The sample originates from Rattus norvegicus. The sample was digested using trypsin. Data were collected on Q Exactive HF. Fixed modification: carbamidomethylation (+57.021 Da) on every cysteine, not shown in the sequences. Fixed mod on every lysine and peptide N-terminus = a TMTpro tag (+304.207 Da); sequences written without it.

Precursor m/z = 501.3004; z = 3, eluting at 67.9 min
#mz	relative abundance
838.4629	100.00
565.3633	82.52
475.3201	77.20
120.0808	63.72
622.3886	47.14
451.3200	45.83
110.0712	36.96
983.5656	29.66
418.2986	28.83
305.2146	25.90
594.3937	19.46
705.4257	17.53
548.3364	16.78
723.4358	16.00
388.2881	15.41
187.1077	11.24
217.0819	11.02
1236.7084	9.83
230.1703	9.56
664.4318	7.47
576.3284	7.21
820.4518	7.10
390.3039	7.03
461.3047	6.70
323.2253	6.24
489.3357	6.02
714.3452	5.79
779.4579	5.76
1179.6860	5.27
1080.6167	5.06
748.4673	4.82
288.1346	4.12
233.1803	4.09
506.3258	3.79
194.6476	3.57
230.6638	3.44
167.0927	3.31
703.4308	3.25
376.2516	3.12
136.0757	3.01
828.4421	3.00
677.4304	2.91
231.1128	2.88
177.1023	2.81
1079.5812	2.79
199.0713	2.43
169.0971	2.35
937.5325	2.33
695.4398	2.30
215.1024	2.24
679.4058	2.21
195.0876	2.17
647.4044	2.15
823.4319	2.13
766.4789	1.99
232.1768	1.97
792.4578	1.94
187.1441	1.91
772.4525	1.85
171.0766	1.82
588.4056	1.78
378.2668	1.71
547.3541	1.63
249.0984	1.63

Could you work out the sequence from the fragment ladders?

The precursor ion (m/z 501.3004, charge 3+) has a neutral mass of 1500.879 Da.

y ions in order from the C-terminus, measured from water plus a proton (19.018):
y1 451.3200: +432.3022 = K(+304.21)
y2 565.3633: +114.0433 = N
y3 664.4318: +99.0685 = V
y4 779.4579: +115.0261 = D
Last y ion to MH+: 722.43 = an unassigned stretch

Stepping through the b ions from the N-terminus, beginning from a proton (1.007):
b1 418.2986: +417.2913 = L/I with the terminal +304.21
b2 475.3201: +57.0215 = G
b3 622.3886: +147.0685 = F
b4 723.4358: +101.0472 = T
b5 838.4629: +115.0271 = D
b6 937.5325: +99.0696 = V
Between the last b ion and the whole peptide (MH+ - H2O): 546.34 = a gap consistent with K(+304.21) + N

We match the spectrum to LGFTDVNK, calculated mass 1500.880 Da. The ladders do not distinguish L from I.

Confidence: near certain, 99%
Fragment assignments: y1 at 451.3200, y2 at 565.3633, y3 at 664.4318, y4 at 779.4579, b1 at 418.2986, b2 at 475.3201, b3 at 622.3886, b4 at 723.4358, b5 at 838.4629, b6 at 937.5325, y2-H2O at 547.3541, y2-NH3 at 548.3364, y3-NH3 at 647.4044, b4-H2O at 705.4257, b5-H2O at 820.4518, a1 at 390.3039, a3 at 594.3937, a4 at 695.4398, internal DV-CO at 187.1077, internal TD-H2O at 199.0713, internal DV at 215.1024, internal TD at 217.0819, imm(F) at 120.0808, intact tag at 305.2146